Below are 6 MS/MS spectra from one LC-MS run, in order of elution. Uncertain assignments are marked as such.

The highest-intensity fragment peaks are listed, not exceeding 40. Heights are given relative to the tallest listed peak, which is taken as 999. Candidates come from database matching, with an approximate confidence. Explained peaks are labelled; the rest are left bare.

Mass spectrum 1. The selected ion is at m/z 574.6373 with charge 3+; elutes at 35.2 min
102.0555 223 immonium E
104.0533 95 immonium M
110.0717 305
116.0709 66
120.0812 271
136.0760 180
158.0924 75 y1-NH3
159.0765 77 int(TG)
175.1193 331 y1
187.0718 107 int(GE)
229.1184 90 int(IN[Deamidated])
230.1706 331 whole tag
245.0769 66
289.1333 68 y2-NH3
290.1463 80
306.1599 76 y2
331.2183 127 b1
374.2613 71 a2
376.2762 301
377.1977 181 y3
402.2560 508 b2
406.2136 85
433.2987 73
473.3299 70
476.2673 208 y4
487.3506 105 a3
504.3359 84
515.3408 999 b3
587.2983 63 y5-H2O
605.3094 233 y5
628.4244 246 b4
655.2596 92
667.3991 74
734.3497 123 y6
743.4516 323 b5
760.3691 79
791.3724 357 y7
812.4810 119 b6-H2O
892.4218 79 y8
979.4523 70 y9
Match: [TMT6plex]-TALIN[Deamidated]STGEEVAMR - 99%

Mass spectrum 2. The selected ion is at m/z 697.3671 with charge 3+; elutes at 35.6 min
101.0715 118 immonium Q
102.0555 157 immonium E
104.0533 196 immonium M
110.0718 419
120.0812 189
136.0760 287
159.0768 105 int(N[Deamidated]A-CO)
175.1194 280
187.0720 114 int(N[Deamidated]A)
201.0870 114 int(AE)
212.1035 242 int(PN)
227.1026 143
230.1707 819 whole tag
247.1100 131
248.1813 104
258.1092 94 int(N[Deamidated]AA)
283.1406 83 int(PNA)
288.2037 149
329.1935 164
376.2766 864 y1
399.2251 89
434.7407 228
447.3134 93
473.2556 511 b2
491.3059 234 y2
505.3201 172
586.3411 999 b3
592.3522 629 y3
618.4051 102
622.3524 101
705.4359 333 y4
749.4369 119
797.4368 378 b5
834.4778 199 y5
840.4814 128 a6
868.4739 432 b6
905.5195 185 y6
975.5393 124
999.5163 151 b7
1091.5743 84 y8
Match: [TMT6plex]-QDLPNAMN[Deamidated]AAEITDK[TMT6plex] - 90%

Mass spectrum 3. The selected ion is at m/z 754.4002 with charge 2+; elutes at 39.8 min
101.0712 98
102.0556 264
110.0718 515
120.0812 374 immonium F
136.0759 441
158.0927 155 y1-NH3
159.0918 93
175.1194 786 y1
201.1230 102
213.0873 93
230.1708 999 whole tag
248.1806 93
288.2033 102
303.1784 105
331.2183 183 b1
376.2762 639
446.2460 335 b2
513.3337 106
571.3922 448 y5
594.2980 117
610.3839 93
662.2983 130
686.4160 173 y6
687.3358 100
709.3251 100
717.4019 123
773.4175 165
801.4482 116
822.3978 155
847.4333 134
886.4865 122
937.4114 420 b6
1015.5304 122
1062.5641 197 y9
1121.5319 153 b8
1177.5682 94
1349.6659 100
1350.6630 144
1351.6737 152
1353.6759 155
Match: [TMT6plex]-TN[Deamidated]FDNDIALVR - 75%; else [TMT6plex]-TNFDN[Deamidated]DIALVR - 20%
Localization is not certain.

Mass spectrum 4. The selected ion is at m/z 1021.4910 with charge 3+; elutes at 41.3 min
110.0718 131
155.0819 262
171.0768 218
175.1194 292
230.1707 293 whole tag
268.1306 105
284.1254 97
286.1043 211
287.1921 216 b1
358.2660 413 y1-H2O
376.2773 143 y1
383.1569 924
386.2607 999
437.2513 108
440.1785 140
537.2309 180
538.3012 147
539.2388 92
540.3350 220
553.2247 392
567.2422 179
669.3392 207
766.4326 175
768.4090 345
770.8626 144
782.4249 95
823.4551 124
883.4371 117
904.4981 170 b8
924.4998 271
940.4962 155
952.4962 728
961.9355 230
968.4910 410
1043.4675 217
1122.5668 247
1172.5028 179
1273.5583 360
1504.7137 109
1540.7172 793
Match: [TMT6plex]-GISTSAASPAVGTVGMDMDEDDDFSK[TMT6plex] with an M+1 precursor - 50%; else something else - 50%

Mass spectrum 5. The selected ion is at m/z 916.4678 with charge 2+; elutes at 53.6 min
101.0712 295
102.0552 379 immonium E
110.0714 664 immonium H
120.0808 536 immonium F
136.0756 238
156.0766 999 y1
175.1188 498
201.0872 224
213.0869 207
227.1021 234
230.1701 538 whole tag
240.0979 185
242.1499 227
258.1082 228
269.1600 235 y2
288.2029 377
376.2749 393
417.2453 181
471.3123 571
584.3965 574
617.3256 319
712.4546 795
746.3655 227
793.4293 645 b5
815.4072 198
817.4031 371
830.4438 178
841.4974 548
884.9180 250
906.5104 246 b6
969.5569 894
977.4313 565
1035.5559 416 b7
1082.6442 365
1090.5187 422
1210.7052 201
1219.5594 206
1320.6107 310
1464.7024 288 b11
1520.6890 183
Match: [TMT6plex]-SLFTDLEAENDVLH - 85%; else something else - 15%

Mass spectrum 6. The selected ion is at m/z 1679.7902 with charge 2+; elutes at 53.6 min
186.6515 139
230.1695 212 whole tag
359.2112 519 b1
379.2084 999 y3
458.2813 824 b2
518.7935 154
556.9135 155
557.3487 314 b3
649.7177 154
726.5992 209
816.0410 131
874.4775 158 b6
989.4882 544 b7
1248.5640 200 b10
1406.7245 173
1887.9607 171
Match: [TMT6plex]-EVVTSEDGSDC[Carbamidomethyl]PEAMDLGTLSGIGTLDGFR with an M+1 precursor - 60%; else something else - 40%

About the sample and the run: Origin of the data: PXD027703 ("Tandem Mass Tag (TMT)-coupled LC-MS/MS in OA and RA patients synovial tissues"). The sample derives from Homo sapiens. Conditions of this sample: run type: fraction series; material: synovial tissue; mixed groups: rheumatoid arthritis pools and osteoarthritis pools; extract: high pH reversed-phase peptide fraction. Proteolysis was carried out with trypsin. The peptide ions were fragmented by HCD; the mass spectrometer was Q Exactive.